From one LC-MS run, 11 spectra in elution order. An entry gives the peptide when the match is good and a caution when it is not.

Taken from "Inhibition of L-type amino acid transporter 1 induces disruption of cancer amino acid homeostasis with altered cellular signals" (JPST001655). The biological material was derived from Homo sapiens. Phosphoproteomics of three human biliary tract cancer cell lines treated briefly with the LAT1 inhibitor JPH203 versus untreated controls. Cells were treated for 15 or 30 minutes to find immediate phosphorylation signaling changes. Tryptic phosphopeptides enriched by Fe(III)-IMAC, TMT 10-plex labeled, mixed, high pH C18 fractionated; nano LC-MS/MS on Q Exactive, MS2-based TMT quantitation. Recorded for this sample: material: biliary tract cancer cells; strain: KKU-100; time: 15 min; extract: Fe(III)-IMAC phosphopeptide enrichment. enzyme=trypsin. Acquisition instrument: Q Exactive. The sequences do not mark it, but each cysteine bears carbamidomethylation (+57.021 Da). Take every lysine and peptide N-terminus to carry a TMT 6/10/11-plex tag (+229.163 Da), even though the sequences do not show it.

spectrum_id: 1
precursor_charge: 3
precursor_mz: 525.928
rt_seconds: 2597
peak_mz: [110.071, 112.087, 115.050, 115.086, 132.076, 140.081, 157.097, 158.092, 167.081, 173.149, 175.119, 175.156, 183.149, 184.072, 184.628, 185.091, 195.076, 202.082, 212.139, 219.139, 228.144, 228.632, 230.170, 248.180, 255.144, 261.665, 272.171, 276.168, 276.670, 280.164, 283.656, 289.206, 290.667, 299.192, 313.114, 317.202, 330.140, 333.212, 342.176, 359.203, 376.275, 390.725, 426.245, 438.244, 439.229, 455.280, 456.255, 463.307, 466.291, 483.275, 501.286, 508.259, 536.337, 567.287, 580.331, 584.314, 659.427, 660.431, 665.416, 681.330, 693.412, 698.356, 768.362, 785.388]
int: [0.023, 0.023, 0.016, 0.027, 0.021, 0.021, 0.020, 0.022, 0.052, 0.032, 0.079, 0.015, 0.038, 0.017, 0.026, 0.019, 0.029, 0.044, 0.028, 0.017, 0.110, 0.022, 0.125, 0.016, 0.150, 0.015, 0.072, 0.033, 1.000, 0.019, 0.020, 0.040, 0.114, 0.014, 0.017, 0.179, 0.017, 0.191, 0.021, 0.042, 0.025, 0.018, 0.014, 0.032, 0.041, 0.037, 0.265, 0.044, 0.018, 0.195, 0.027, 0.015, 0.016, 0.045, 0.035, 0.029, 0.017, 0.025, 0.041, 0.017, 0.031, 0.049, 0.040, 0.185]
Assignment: SPS(+79.97)PISNQPSPR
Match confidence: very strong
Modifications: phosphorylation on S3 | Elemental formula: C61[13C]4H108N18[15N]O24P | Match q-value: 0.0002 | Observed mass: 1574.762 Da
What each peak is:
m/z 112.087: imm(R-NH3)
m/z 158.092: y1-NH3
m/z 175.119: y1
m/z 228.632: y4++
m/z 230.170: whole tag
m/z 255.144: y2-NH3
m/z 272.171: y2
m/z 283.656: y5-H2O++
m/z 289.206: a1
m/z 317.202: b1
m/z 330.140: int(SNQ)
m/z 342.176: y3-NH3
m/z 359.203: y3
m/z 438.244: y4-H2O
m/z 439.229: y4-NH3
m/z 456.255: y4
m/z 483.275: b3-H3PO4
m/z 567.287: y5-NH3
m/z 580.331: b4-H3PO4
m/z 584.314: y5
m/z 681.330: y6-NH3
m/z 693.412: b5-H3PO4
m/z 698.356: y6
m/z 768.362: y7-NH3
m/z 785.388: y7

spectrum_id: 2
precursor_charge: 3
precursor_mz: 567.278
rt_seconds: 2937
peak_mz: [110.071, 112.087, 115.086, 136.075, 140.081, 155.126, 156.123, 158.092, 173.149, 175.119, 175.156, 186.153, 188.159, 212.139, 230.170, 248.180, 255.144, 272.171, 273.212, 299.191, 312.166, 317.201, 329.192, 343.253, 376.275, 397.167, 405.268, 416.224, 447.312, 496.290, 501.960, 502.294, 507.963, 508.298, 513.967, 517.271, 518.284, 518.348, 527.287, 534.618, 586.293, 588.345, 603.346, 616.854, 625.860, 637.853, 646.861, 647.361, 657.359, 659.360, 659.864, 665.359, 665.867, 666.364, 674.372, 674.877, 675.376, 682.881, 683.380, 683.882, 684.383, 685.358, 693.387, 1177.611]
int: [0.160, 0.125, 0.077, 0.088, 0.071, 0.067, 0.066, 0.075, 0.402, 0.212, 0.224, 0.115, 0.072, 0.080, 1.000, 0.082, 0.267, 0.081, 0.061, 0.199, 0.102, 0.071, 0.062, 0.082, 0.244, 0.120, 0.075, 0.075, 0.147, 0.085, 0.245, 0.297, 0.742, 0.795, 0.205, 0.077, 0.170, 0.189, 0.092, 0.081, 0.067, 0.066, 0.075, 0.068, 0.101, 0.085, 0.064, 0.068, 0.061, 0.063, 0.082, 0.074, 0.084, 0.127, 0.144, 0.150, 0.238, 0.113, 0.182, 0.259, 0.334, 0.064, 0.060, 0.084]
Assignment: S(+79.97)YKVS(+79.97)TSGPR
Match confidence: moderate
Next best: SY(+79.97)KVS(+79.97)TSGPR (very weak)
These differ only in where the modification sits.
Observed mass: 1698.812 Da
What each peak is, taking the likeliest candidate:
m/z 112.087: imm(R-NH3)
m/z 136.075: imm(Y)
m/z 158.092: y1-NH3
m/z 175.119: y1
m/z 230.170: whole tag
m/z 255.144: y2-NH3
m/z 272.171: y2
m/z 312.166: y3-NH3
m/z 329.192: y3
m/z 397.167: b1
m/z 416.224: y4
m/z 517.271: y5
m/z 534.618: p-H3PO4+++
m/z 586.293: y6-H3PO4
m/z 603.346: y9-H3PO4++
m/z 685.358: y7-H3PO4

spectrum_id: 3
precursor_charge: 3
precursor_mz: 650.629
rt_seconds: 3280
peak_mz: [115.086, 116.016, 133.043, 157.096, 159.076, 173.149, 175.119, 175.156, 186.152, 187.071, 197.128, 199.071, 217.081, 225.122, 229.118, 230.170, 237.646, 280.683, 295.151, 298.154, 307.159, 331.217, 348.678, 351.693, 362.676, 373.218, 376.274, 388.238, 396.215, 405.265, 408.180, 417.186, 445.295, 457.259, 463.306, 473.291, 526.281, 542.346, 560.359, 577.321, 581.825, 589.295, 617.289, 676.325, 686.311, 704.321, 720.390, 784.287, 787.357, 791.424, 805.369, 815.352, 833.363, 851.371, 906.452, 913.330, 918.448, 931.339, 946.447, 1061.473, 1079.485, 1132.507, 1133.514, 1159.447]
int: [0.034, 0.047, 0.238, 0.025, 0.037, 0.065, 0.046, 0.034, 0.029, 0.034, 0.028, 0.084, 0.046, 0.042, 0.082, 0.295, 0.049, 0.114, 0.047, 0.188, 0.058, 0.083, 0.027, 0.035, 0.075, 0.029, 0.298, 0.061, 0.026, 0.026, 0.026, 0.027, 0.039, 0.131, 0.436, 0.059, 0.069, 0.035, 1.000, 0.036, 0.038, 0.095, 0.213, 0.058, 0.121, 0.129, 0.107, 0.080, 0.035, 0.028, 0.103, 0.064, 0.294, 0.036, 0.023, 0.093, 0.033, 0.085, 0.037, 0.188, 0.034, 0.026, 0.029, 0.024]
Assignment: TGS(+79.97)CSELDACPSK
Match confidence: very strong
Modifications: phosphorylation on S3 | Elemental formula: C70[13C]8H131N18[15N]2O31PS2 | Observed mass: 1948.865 Da
What each peak is:
m/z 133.043: imm(C(cam))
m/z 159.076: int(DA-CO)
m/z 187.071: int(DA)
m/z 199.071: int(SE-H2O)
m/z 217.081: int(SE)
m/z 229.118: int(LD)
m/z 230.170: whole tag
m/z 280.683: y3++
m/z 331.217: b1
m/z 351.693: y4-H2O++
m/z 376.274: y1
m/z 388.238: b2
m/z 396.215: y5++
m/z 445.295: y2-H2O
m/z 457.259: b3-H3PO4
m/z 463.306: y2
m/z 542.346: y3-H2O
m/z 560.359: y3
m/z 617.289: b4-H3PO4
m/z 704.321: b5-H3PO4
m/z 720.390: y4
m/z 784.287: b5-H2O
m/z 791.424: y5
m/z 833.363: b6-H3PO4
m/z 906.452: y6
m/z 913.330: b6-H2O
m/z 931.339: b6
m/z 946.447: b7-H3PO4
m/z 1061.473: b8-H3PO4
m/z 1132.507: b9-H3PO4
m/z 1133.514: b9-H3PO4 iso1
m/z 1159.447: b8

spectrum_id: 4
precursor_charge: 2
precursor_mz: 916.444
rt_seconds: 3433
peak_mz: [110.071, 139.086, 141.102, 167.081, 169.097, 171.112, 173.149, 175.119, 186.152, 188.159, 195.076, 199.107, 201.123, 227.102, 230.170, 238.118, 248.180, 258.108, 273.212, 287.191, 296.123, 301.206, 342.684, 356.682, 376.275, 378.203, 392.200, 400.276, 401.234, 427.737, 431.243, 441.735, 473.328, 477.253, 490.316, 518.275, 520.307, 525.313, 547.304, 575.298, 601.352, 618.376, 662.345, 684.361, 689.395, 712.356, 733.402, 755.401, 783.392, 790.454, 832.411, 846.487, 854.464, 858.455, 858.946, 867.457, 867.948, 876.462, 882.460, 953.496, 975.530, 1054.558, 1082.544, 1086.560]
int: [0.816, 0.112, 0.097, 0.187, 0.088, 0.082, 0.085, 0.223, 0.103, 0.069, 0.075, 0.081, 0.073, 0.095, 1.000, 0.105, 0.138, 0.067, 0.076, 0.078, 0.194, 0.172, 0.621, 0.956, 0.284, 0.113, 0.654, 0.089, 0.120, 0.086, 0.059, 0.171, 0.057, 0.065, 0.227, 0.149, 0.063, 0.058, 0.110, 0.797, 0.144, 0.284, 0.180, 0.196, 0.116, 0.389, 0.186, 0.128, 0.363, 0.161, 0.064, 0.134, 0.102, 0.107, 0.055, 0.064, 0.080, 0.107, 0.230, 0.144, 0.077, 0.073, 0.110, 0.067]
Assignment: GNFNS(+79.97)TVNNTVTVR
Match confidence: moderate
Next best: GNFNST(+79.97)VNNTVTVR (very weak)
These differ only in where the modification sits.
Observed mass: 1830.873 Da
What each peak is, taking the likeliest candidate:
m/z 175.119: y1
m/z 230.170: whole tag
m/z 287.191: b1
m/z 401.234: b2
m/z 520.307: a3
m/z 662.345: b4
m/z 689.395: y6
m/z 832.411: b6-H3PO4
m/z 867.457: p-H3PO4++

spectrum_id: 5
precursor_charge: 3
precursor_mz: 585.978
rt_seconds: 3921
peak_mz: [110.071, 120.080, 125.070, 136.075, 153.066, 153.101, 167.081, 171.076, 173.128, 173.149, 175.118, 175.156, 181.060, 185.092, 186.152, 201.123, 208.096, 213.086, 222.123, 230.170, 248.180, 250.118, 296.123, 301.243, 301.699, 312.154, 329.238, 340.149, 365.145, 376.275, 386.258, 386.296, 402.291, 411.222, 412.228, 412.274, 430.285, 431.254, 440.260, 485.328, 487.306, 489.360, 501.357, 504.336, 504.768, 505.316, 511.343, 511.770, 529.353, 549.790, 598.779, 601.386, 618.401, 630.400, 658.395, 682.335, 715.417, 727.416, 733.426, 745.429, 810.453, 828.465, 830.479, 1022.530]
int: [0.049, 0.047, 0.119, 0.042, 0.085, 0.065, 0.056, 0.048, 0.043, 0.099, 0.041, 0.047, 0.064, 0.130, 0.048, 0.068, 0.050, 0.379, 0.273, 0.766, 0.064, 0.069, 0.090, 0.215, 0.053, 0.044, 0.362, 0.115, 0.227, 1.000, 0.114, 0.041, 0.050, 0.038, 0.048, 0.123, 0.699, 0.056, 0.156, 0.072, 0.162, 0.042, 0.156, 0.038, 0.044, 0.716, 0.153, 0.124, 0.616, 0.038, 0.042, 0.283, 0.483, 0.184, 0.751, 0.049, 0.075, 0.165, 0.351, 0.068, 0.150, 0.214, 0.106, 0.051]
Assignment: VTVEST(+79.97)PDLEK
Match confidence: strong
Next best: VTVES(+79.97)TPDLEK (very weak)
These differ only in where the modification sits.
Modifications: phosphorylation on T6 | Elemental formula: C68[13C]8H129N14[15N]2O28P | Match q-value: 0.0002 | Observed mass: 1754.912 Da
What each peak is, taking the likeliest candidate:
m/z 173.128: int(TV-CO)
m/z 185.092: int(PD-CO)
m/z 201.123: int(TV)
m/z 213.086: int(PD)
m/z 230.170: whole tag
m/z 301.243: a1
m/z 329.238: b1
m/z 376.275: y1
m/z 402.291: a2
m/z 412.274: b2-H2O
m/z 430.285: b2
m/z 487.306: y2-H2O
m/z 501.357: a3
m/z 505.316: y2
m/z 511.343: b3-H2O
m/z 529.353: b3
m/z 618.401: y3
m/z 630.400: a4
m/z 658.395: b4
m/z 715.417: y4-H2O
m/z 727.416: b5-H2O
m/z 733.426: y4
m/z 745.429: b5
m/z 828.465: b6-H3PO4
m/z 830.479: y5

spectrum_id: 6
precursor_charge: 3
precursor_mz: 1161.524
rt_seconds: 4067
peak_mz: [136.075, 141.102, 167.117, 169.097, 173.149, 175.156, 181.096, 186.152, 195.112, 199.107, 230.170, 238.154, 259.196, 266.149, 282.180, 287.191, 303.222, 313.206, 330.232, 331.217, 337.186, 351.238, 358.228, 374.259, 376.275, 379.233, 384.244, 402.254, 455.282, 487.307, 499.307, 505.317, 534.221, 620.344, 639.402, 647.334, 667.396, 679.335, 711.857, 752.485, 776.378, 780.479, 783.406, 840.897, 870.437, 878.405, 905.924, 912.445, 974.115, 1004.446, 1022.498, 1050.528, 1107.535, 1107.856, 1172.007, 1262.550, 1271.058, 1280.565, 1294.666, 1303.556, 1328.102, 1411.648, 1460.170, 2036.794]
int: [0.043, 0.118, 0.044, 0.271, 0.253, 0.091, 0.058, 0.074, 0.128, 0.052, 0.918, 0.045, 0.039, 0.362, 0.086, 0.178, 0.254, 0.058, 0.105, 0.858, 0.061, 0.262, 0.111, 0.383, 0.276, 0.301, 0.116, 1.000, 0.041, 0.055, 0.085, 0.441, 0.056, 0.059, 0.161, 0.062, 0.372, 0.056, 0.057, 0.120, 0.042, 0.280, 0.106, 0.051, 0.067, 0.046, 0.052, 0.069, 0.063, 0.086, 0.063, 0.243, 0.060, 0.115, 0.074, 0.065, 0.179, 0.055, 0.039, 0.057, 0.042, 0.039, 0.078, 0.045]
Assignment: TAPPALPT(+79.97)GYDSEEEEESRPM(+15.99)SYDEK
Match confidence: weak
Next best: TAPPALPTGY(+79.97)DSEEEEESRPM(+15.99)SYDEK (very weak); TAPPALPTGYDS(+79.97)EEEEESRPM(+15.99)SYDEK (very weak)
These differ only in where the modification sits.
Observed mass: 3481.550 Da
What each peak is, taking the likeliest candidate:
m/z 136.075: imm(Y)
m/z 141.102: int(AP-CO)
m/z 167.117: int(PP-CO)
m/z 169.097: int(AP)
m/z 195.112: int(PP)
m/z 230.170: whole tag
m/z 266.149: int(APP)
m/z 282.180: int(PAL)
m/z 303.222: a1
m/z 331.217: b1
m/z 337.186: int(APPA)
m/z 374.259: a2
m/z 376.275: y1
m/z 379.233: int(PPAL)
m/z 384.244: b2-H2O
m/z 402.254: b2
m/z 487.307: y2-H2O
m/z 499.307: b3
m/z 505.317: y2
m/z 620.344: y3
m/z 639.402: a5
m/z 647.334: y9-CH4SO++
m/z 667.396: b5
m/z 679.335: y9++
m/z 752.485: a6
m/z 780.479: b6
m/z 783.406: y4
m/z 870.437: y5
m/z 1050.528: y7-CH4SO

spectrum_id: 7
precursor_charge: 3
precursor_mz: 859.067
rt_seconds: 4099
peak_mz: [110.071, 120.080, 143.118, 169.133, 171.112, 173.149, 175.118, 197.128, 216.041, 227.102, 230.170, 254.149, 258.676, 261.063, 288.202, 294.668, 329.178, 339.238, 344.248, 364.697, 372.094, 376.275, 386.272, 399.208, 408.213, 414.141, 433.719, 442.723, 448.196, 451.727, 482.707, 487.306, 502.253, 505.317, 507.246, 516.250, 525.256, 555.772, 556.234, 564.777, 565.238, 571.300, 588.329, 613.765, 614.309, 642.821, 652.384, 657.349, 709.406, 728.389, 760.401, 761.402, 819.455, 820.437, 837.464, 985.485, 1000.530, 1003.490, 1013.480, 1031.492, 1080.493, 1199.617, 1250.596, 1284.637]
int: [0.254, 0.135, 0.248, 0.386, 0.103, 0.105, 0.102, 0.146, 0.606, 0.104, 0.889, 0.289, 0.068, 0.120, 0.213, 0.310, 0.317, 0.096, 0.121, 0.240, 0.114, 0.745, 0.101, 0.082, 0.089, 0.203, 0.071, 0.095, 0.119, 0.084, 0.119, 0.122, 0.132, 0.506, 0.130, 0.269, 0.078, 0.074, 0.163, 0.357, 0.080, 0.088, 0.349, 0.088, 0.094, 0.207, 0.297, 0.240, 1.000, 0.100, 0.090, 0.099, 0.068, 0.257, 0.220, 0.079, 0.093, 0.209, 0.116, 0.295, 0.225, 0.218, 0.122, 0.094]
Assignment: RSDS(+79.97)ASSEPVGIY(+79.97)QGFEK
Match confidence: very strong
Modifications: phosphorylation on S4 and phosphorylation on Y13 | Elemental formula: C100[13C]8H171N25[15N]2O41P2 | Observed mass: 2574.179 Da
What each peak is:
m/z 120.080: imm(F)
m/z 143.118: int(GI-CO)
m/z 169.133: int(PV-CO)
m/z 171.112: int(GI)
m/z 197.128: int(PV)
m/z 216.041: imm(Y(ph))
m/z 227.102: int(EP)
m/z 230.170: whole tag
m/z 254.149: int(PVG)
m/z 294.668: b3++
m/z 329.178: b4-H3PO4++
m/z 364.697: b5-H3PO4++
m/z 372.094: int(Y(+79.97)Q)
m/z 376.275: y1
m/z 386.272: b1
m/z 408.213: b6-H3PO4++
m/z 414.141: int(GIY(+79.97))
m/z 448.196: b6-H2O++
m/z 451.727: b7-H3PO4++
m/z 487.306: y2-H2O
m/z 505.317: y2
m/z 516.250: b8-H3PO4++
m/z 556.234: b8-H2O++
m/z 564.777: b9-H3PO4++
m/z 565.238: b8++
m/z 571.300: b3-NH3
m/z 588.329: b3
m/z 613.765: b9++
m/z 614.309: b10-H3PO4++
m/z 642.821: b11-H3PO4++
m/z 652.384: y3
m/z 657.349: b4-H3PO4
m/z 709.406: y4
m/z 728.389: b5-H3PO4
m/z 819.455: y5-H2O
m/z 820.437: y5-NH3
m/z 837.464: y5
m/z 1031.492: b8-H3PO4
m/z 1080.493: y6
m/z 1250.596: y8
m/z 1284.637: b11-H3PO4

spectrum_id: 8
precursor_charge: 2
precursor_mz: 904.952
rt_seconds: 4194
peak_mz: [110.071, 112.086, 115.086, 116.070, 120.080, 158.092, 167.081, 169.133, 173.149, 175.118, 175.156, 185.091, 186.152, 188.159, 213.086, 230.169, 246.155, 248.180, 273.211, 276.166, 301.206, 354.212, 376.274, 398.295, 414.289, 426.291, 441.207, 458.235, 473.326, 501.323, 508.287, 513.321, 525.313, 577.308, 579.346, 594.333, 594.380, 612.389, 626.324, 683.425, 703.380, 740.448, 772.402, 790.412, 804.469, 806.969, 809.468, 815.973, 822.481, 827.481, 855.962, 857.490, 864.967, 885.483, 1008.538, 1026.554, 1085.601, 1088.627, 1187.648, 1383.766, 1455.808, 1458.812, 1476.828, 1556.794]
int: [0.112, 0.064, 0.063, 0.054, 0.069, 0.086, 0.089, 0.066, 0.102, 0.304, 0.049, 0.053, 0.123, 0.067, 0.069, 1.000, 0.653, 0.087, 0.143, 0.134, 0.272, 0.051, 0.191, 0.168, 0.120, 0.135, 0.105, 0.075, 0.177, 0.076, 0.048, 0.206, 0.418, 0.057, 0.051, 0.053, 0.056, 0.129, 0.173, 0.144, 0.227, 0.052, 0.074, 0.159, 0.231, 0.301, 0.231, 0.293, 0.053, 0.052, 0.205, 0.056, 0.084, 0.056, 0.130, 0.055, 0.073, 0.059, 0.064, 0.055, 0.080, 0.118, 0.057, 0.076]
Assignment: ALSSDSILS(+79.97)PAPDAR
Match confidence: very strong
Modifications: phosphorylation on S9 | Elemental formula: C71[13C]4H127N19[15N]O29P | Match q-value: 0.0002 | Observed mass: 1807.889 Da
What each peak is:
m/z 112.086: imm(R-NH3)
m/z 158.092: y1-NH3
m/z 175.118: y1
m/z 230.169: whole tag
m/z 246.155: y2
m/z 273.211: a1
m/z 301.206: b1
m/z 414.289: b2
m/z 441.207: y4-NH3
m/z 458.235: y4
m/z 473.326: a3
m/z 501.323: b3
m/z 626.324: y6
m/z 703.380: b5
m/z 772.402: b6-H2O
m/z 790.412: b6
m/z 855.962: p-H3PO4++
m/z 885.483: b7-H2O
m/z 1008.538: y10-H3PO4
m/z 1085.601: b9-H3PO4

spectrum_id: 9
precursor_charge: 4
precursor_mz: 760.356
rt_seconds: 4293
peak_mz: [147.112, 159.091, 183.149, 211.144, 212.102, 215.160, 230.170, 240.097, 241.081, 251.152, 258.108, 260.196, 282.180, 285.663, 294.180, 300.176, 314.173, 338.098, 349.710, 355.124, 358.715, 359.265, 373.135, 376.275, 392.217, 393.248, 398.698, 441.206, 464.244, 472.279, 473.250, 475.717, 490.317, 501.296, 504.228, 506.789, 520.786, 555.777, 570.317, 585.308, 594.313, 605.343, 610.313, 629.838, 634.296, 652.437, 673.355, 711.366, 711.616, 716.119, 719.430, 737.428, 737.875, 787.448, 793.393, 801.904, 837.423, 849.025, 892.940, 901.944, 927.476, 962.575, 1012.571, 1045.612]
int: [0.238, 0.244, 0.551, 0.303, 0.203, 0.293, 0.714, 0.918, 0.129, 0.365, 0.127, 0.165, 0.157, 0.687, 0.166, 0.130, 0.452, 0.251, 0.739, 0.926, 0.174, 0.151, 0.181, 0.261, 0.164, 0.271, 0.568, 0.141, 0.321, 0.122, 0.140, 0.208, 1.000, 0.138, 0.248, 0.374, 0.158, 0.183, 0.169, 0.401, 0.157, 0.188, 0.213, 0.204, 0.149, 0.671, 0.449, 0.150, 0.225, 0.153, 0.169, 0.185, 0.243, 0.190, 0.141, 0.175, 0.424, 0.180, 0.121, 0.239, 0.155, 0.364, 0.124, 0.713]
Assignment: RDS(+79.97)GVGSGLEAQESWERLS(+79.97)DGGK
Match confidence: strong
Modifications: phosphorylation on S3 and phosphorylation on S19 | Elemental formula: C115[13C]8H200N34[15N]2O49P2 | Observed mass: 3037.395 Da
What each peak is:
m/z 159.091: imm(W)
m/z 230.170: whole tag
m/z 251.152: b2++
m/z 285.663: b3-H3PO4++
m/z 314.173: b4-H3PO4++
m/z 376.275: y1
m/z 392.217: b6-H3PO4++
m/z 441.206: b6++
m/z 464.244: b8-H3PO4++
m/z 472.279: y7-H3PO4++
m/z 475.717: b7-H2O++
m/z 490.317: y3
m/z 501.296: b2
m/z 504.228: b8-H2O++
m/z 520.786: b9-H3PO4++
m/z 570.317: b3-H3PO4
m/z 585.308: b10-H3PO4++
m/z 605.343: y4
m/z 629.838: y9-H3PO4++
m/z 634.296: b10++
m/z 673.355: y10-H3PO4++
m/z 737.875: y11-H3PO4++
m/z 787.448: y6-H3PO4
m/z 801.904: y12-H3PO4++
m/z 837.423: y13-H3PO4++
m/z 901.944: y14-H3PO4++
m/z 927.476: b8-H3PO4

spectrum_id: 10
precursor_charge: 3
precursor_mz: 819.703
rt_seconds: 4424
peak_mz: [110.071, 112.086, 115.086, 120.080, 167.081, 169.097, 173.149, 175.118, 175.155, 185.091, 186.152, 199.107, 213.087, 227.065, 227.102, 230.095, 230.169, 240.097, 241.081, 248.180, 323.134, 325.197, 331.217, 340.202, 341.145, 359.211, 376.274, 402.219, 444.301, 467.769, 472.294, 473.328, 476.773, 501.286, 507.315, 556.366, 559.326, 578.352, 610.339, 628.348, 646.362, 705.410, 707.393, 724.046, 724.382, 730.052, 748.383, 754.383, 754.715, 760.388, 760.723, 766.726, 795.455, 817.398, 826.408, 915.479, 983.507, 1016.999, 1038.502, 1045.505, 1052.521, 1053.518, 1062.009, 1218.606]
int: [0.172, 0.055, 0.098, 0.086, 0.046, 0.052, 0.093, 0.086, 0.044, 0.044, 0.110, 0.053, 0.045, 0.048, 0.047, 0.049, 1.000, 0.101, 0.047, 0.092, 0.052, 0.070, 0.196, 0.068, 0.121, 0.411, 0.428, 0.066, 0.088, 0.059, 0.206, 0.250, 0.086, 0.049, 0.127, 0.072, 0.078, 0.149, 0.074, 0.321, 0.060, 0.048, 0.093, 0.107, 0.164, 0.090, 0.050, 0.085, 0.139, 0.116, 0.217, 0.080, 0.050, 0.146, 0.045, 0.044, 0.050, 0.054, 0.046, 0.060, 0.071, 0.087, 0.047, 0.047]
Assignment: EISS(+79.97)PARPCS(+79.97)FEEAMK
Match confidence: very strong
Modifications: phosphorylation on S4 and phosphorylation on S10 | Elemental formula: C93[13C]8H165N23[15N]2O37P2S2 | Observed mass: 2456.087 Da
What each peak is:
m/z 112.086: imm(R-NH3)
m/z 120.080: imm(F)
m/z 230.169: whole tag
m/z 325.197: int(PAR)
m/z 331.217: a1
m/z 359.211: b1
m/z 376.274: y1
m/z 444.301: a2
m/z 472.294: b2
m/z 476.773: b7-H3PO4++
m/z 507.315: y2
m/z 559.326: b3
m/z 578.352: y3
m/z 628.348: b4-H3PO4
m/z 707.393: y4
m/z 817.398: y12-H3PO4++
m/z 983.507: y6
m/z 1052.521: y7-H3PO4
m/z 1053.518: y7-H3PO4 iso1

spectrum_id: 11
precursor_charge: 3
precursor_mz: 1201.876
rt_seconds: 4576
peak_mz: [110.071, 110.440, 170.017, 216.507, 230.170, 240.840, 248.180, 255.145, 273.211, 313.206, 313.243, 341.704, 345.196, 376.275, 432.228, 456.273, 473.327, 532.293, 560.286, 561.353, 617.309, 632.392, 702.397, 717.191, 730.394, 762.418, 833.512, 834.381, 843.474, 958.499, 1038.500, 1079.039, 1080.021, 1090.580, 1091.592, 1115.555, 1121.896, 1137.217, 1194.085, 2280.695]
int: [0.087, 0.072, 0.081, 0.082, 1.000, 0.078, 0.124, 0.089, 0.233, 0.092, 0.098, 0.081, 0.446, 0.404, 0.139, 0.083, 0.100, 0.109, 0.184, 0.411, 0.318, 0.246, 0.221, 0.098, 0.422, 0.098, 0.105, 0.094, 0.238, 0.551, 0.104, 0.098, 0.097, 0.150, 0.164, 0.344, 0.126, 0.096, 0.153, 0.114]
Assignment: DSQGLLDSS(+79.97)LM(+15.99)ASGTASRS(+79.97)EDEESLAGQK
Match confidence: very weak
Next best: DSQGLLDSS(+79.97)LM(+15.99)AS(+79.97)GTASRSEDEESLAGQK (very weak); DSQGLLDSS(+79.97)LM(+15.99)ASGTAS(+79.97)RSEDEESLAGQK (very weak); DSQGLLDS(+79.97)SLM(+15.99)ASGTASRS(+79.97)EDEESLAGQK (very weak)
These differ only in where the modification sits.
Observed mass: 3602.606 Da
What each peak is, taking the likeliest candidate:
m/z 230.170: whole tag
m/z 345.196: b1
m/z 376.275: y1
m/z 432.228: b2
m/z 532.293: a3
m/z 560.286: b3
m/z 561.353: y3
m/z 617.309: b4
m/z 632.392: y4
m/z 702.397: a5
m/z 730.394: b5
m/z 843.474: b6
m/z 958.499: b7
m/z 1090.580: y8
m/z 1091.592: y8 iso1